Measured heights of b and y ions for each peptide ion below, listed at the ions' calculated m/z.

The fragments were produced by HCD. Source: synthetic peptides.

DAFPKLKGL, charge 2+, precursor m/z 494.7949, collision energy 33
132.102 70 y1
187.071 330 b2
189.123 130 y2
279.702 10 y5++
317.218 250 y3
328.229 470 y6++
334.140 60 b3
401.763 300 y7++
429.248 20 b8++
430.302 190 y4
437.281 40 y8++
558.397 160 y5
655.450 999 y6
672.372 50 b6
800.466 20 b7
802.519 100 y7
857.488 10 b8

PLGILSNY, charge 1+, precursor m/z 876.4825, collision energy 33
211.144 270 b2
268.166 999 b3
296.124 120 y2
381.250 849 b4
383.156 80 y3
494.334 250 b5
496.240 40 y4
581.366 80 b6

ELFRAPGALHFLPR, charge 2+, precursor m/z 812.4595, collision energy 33
175.119 230 y1
243.134 180 b2
272.172 420 y2
385.256 120 y3
504.293 170 y9++
532.324 90 y4
539.811 60 y10++
546.303 370 b4
546.801 609 b10++
617.341 140 b5
617.862 40 y11++
620.335 450 b11++
669.383 120 y5
676.877 230 b12++
691.396 50 y12++
747.938 490 y13++
782.467 150 y6
842.452 30 b8
910.526 100 y8
955.536 450 b9
1007.578 999 y9
1078.616 599 y10
1092.595 110 b10
1239.663 100 b11
1352.747 180 b12

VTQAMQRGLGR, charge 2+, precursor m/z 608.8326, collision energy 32
175.119 999 y1
201.123 459 b2
232.140 333 y2
329.182 241 b3
345.224 103 y3
400.219 368 b4
402.246 781 y4
444.745 138 y8++
508.775 459 y9++
531.260 184 b5
559.298 632 y10++
815.419 241 b7
872.441 436 b8
985.525 161 b9
1016.542 126 y9
1042.546 735 b10

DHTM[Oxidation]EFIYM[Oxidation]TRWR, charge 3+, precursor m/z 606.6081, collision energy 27
175.119 42 y1
253.093 978 b2
354.141 149 b3
464.727 21 y6++
521.269 21 y7++
594.803 128 y8++
630.219 21 b5
659.324 128 y9++
732.842 234 y10++
783.366 999 y11++
890.371 21 b7

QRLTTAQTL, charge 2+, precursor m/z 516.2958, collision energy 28
132.102 270 y1
233.150 999 y2
285.167 70 b2
300.677 30 b5++
336.195 130 b6++
361.208 50 y3
398.251 40 b3
400.225 260 b7++
450.749 290 b8++
600.346 220 b5
671.383 609 b6
799.442 939 b7
900.490 120 b8

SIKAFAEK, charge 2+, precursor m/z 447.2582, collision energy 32
147.113 230 y1
201.123 120 b2
276.155 110 y2
347.193 440 y3
400.255 80 b4
403.742 70 y7++
494.261 240 y4
565.298 709 y5
618.361 40 b6
693.393 999 y6
747.404 20 b7
806.477 10 y7

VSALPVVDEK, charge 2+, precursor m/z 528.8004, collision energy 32
147.113 20 y1
187.108 180 b2
258.145 330 b3
276.155 100 y2
343.690 150 y6++
371.229 50 b4
391.182 120 y3
400.232 30 y7++
490.251 130 y4
589.319 30 y5
686.372 999 y6
799.456 100 y7
870.493 190 y8
957.525 170 y9

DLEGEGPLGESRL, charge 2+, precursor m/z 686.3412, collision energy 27
229.118 549 b2
288.203 50 y2
358.161 270 b3
375.235 220 y3
386.222 80 y7++
414.732 80 y8++
415.182 140 b4
479.254 10 y9++
504.278 90 y4
507.764 50 y10++
544.225 130 b5
561.299 569 y5
572.286 230 y11++
601.246 80 b6
620.794 20 b12++
628.828 20 y12++
674.383 50 y6
698.299 10 b7
771.436 509 y7
811.383 40 b8
828.457 999 y8
868.405 20 b9
957.500 160 y9
997.447 20 b10
1014.521 649 y10
1143.564 190 y11

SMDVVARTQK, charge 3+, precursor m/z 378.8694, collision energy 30
147.113 143 y1
219.080 157 b2
302.182 29 y5++
334.107 57 b3
351.716 328 y6++
376.219 29 y3
401.251 157 y7++
458.764 300 y8++
524.284 57 y9++
532.320 100 y4
603.357 685 y5
702.426 999 y6
801.494 71 y7
916.521 71 y8

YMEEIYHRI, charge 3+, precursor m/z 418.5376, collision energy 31
132.102 40 y1
213.135 50 y3++
288.203 190 y2
294.666 120 y4++
295.111 60 b2
351.208 60 y5++
415.730 40 y6++
424.154 30 b3
425.262 579 y3
480.251 80 y7++
545.771 70 y8++
553.196 20 b4
588.325 999 y4
701.409 450 y5
830.452 390 y6
959.495 220 y7